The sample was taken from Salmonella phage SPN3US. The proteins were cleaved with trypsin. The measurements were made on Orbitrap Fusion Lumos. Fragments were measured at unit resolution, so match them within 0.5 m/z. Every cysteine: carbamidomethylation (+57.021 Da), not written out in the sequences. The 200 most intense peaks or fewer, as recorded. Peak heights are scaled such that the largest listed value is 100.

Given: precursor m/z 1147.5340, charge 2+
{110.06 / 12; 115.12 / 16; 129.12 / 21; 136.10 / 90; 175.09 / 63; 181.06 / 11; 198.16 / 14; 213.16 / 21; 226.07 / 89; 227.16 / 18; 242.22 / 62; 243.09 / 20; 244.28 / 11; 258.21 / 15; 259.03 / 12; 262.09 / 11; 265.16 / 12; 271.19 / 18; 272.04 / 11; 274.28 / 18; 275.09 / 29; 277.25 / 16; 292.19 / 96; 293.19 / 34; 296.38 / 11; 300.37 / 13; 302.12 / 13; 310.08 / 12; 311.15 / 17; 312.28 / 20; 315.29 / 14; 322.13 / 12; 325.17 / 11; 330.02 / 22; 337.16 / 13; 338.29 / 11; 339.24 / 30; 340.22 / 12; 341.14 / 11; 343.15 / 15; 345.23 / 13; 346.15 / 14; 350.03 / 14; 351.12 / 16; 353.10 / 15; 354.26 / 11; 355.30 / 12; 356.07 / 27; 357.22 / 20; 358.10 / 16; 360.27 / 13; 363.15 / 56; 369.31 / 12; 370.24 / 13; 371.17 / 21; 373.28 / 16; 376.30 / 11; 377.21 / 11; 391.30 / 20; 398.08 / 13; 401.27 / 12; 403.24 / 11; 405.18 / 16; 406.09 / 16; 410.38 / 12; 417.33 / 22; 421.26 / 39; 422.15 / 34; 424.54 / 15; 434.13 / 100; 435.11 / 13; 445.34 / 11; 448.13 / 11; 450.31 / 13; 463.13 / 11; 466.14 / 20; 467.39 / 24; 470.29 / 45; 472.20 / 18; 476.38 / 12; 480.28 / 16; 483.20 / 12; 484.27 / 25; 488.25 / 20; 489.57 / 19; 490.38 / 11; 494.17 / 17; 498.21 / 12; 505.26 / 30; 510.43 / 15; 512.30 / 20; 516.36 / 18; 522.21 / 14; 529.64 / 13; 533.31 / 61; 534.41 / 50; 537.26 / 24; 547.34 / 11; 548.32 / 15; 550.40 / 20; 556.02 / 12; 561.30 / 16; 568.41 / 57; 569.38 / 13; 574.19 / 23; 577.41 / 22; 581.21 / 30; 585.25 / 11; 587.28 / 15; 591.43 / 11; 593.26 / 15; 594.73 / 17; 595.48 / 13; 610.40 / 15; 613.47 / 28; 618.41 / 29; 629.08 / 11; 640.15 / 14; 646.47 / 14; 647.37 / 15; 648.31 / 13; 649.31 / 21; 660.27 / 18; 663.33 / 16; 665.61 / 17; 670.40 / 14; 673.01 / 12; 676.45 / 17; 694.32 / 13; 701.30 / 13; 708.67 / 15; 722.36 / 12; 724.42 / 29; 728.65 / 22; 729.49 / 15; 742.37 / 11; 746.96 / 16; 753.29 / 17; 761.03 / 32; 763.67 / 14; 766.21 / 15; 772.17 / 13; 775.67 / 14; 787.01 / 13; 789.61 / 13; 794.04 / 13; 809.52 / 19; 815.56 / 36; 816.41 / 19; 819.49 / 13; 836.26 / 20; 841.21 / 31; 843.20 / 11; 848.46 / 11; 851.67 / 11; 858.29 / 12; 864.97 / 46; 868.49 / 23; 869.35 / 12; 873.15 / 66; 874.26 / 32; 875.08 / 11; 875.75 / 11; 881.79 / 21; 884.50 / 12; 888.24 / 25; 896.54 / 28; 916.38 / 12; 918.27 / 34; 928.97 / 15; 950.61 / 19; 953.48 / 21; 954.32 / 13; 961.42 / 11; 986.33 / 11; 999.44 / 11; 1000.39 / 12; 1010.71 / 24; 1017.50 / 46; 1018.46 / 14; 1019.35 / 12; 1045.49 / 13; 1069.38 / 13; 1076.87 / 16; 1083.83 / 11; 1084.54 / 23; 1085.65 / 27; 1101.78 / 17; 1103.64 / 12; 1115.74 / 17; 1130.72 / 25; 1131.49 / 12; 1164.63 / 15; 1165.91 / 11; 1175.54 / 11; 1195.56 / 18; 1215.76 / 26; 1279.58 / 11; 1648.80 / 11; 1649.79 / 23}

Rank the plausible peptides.
AGYEEPQLQNFGSSHDIM(ox)VR, probability 99%

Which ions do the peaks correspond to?
175.09: y1, 274.28: y2, 649.31: y5, 1017.50: y9, 1164.63: y10, 873.15: y15++, 129.12: b2, 292.19: b3, 550.40: b5, 647.37: b6, 516.36: y4-H2O, 522.21: a5, 403.24: b4-H2O or y3-H2O, 421.26: y3 or b4, 999.44: b9-NH3 or y9-H2O, 110.06: imm. H, 136.10: imm. Y, 1018.46: y9 isotope

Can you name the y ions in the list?
y1, y2, y5, y9, y10 and y15.

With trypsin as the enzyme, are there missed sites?
No.

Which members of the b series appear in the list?
b2, b3, b5 and b6.

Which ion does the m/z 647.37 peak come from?
Peak at m/z 647.37, assigned b6: the first 6 residues (AGYEEP), charge 1+.